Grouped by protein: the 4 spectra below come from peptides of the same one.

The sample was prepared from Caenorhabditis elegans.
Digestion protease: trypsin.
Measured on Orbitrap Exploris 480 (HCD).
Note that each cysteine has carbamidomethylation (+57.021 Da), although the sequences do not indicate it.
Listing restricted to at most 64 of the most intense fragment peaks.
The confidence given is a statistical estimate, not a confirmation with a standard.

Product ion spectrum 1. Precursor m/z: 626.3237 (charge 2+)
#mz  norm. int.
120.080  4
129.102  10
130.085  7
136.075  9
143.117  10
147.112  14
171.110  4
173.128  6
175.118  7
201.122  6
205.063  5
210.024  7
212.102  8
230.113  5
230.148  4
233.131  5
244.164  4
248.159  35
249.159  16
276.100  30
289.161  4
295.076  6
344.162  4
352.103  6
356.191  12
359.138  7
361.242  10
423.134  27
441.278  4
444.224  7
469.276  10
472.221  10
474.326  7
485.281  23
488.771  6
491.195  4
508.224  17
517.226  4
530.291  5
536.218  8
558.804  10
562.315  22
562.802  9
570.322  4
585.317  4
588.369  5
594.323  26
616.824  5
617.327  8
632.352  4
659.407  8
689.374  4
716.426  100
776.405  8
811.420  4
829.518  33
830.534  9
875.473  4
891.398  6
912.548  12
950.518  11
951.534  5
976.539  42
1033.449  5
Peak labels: y1-H2O (129.10), y1-NH3 (130.09), int(IG-CO) (143.12), y1 (147.11), int(IG) (171.11), int(GM(+15.99)) (205.06), b3-CH4SO (212.10), y2-H2O (230.15), y2 (248.16), b3 (276.10), int(M(+15.99)M(+15.99)) (295.08), int(IGAN) (356.19), b4-CH4SO (359.14), y3 (361.24), b4 (423.13), b5-CH4SO (472.22), y4 (474.33), y9++ (488.77), a5 (508.22), b5 (536.22), y5 (588.37), precursor-CH4SO++ (594.32), y6 (659.41), y7 (716.43), b9 (891.40), y9-CH4SO (912.55), y9 (976.54)
Rank 1: AGM(+15.99)M(+15.99)IGANLITK
Assignment confidence: 99%
Lower-ranked matches: none found

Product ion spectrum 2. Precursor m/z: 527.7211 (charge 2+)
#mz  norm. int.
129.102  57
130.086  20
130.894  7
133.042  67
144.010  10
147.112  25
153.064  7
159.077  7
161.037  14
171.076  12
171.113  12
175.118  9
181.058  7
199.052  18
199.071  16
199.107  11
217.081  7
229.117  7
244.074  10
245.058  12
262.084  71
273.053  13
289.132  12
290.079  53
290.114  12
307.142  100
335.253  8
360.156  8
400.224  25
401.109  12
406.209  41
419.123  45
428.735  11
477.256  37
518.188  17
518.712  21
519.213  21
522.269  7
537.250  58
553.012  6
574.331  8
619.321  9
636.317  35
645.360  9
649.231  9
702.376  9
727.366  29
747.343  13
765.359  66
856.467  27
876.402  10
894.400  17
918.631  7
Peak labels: y1-H2O (129.10), y1-NH3 (130.09), a1 (133.04), y1 (147.11), int(EV) (229.12), a2 (262.08), y2-H2O (289.13), b2 (290.08), y2-NH3 (290.11), y2 (307.14), int(EVM) (360.16), b3-H2O (401.11), y3 (406.21), b3 (419.12), b4 (518.19), precursor-H2O++ (518.71), precursor-H2O++ M+1 (519.21), y4 (537.25), y5 (636.32), b5 (649.23), y6-H2O (747.34), y6 (765.36), y7 (894.40)
Rank 1: CEEVMVCK
Assignment confidence: 99%
Lower-ranked matches: none found

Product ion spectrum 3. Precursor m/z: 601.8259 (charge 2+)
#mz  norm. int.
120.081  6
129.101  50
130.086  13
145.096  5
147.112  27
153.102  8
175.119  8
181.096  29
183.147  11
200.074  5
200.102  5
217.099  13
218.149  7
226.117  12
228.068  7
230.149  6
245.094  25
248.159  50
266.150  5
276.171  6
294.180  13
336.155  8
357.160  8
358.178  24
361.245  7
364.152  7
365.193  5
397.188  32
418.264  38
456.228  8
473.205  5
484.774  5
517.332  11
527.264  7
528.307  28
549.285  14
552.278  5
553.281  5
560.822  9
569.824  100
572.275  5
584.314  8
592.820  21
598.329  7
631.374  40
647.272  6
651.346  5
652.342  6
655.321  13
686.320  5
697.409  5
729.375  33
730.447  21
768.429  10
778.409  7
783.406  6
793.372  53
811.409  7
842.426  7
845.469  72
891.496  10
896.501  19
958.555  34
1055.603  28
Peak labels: y1-H2O (129.10), y1-NH3 (130.09), y1 (147.11), b2-CH4SO (181.10), a2 (217.10), y2-H2O (230.15), b2 (245.09), y2 (248.16), b3-CH4SO (294.18), b3 (358.18), y3 (361.25), y4 (418.26), b4 (473.21), y5 (517.33), y10++ (528.31), precursor-CH4SO++ (569.82), b5 (572.28), precursor-H2O++ (592.82), y6 (631.37), b6 (686.32), y7 (730.45), b8-CH4SO (778.41), y8 (845.47), y9 (958.56), y10 (1055.60)
Rank 1: M(+15.99)PIDVNVGITK
Assignment confidence: 99%
Lower-ranked matches: none found

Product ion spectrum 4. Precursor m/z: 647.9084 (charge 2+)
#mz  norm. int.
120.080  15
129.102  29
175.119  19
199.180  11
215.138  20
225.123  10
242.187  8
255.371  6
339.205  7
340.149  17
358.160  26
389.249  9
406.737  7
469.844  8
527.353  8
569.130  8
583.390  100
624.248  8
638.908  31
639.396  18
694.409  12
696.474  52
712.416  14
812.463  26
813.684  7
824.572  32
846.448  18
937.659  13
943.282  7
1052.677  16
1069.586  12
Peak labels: y1 (175.12), a2 (215.14), b2-H2O (225.12), int(LK) (242.19), b3-H2O (340.15), b3 (358.16), y5 (583.39), precursor-H2O++ (638.91), precursor-NH3++ (639.40), b6-H2O (694.41), y6 (696.47), b6 (712.42), y7 (824.57), y8 (937.66), y9 (1052.68)
Rank 1: ELDLKIPIVVR
Assignment confidence: 99%
Lower-ranked matches: none found

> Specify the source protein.
Succinate--CoA ligase [ADP-forming] subunit beta, mitochondrial (suca-1, P53588).

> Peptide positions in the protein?
AGMMIGANLITK (103-114), CEEVMVCK (123-130), MPIDVNVGITK (177-187), ELDLKIPIVVR (369-379).

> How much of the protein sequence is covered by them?
42 of its 435 residues (10%).